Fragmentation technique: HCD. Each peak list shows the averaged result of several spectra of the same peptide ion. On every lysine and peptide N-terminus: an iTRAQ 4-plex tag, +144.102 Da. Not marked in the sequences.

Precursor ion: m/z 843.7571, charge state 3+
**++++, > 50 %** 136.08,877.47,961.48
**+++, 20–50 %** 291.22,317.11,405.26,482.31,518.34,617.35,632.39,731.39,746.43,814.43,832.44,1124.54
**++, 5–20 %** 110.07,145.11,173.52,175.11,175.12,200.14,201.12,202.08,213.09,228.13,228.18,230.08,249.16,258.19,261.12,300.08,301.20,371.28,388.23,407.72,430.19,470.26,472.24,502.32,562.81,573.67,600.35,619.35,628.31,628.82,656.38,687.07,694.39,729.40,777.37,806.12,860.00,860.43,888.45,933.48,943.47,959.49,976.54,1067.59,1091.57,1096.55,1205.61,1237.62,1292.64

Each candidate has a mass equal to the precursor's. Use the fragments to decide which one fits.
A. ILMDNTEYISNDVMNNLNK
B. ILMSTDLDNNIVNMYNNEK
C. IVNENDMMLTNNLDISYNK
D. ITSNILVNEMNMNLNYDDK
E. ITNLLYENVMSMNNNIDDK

The answer is A.

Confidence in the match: 0.99
Peak identities: 291.22 y1 | 405.26 y2 | 518.34 y3 | 632.39 y4 | 746.43 y5 | 877.47 y6 | 976.54 y7 | 1091.57 y8 | 1205.61 y9 | 1292.64 y10 | 258.19 b1 | 371.28 b2 | 502.32 b3 | 617.35 b4 | 731.39 b5 | 832.44 b6 | 961.48 b7 | 1124.54 b8 | 1237.62 b9 | 388.23 y2-NH3 | 729.40 y5-NH3 | 814.43 b6-H2O | 943.47 b7-H2O | 933.48 a7 | 1096.55 a8 | 200.14 internal NL-CO | 201.12 internal IS | 202.08 internal SN | 228.13 internal NL | 230.08 internal DN | 317.11 internal SND | 430.19 internal ISND | 136.08 imm Y | 145.11 cleaved tag